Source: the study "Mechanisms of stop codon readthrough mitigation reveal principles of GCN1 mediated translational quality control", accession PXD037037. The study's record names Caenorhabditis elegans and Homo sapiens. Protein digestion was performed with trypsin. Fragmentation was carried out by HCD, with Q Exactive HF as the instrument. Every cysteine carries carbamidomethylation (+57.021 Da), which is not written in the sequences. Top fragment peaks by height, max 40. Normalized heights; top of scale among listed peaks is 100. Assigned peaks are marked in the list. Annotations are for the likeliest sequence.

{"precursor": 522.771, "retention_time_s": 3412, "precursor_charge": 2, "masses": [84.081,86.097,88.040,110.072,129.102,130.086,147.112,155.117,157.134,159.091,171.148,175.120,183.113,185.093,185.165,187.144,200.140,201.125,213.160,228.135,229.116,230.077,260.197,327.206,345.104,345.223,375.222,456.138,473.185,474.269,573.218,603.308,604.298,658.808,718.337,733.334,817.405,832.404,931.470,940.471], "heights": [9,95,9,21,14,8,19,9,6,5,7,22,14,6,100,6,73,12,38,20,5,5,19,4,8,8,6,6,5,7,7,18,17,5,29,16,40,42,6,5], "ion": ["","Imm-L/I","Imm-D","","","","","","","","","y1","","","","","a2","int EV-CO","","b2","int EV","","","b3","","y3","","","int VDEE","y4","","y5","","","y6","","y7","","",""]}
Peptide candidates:
1. NLVDEEVAR, near certain, 99%
PTMs: none
Chemical formula: C43H73N13O17
Bonds covered: 6 of 8
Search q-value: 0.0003
Taxon: Caenorhabditis elegans
Neutral mass: 1043.527 Da
Order not fixed by the main ion series: N1-L2, V7-A8
Likely interfering peptide: LVVENDDLK, charge 2, m/z 522.78; its peaks: y1 147.112, b2 213.160, y2 260.197, y3 375.222, y5 604.298, y6 733.334, y7 832.404, y8 931.470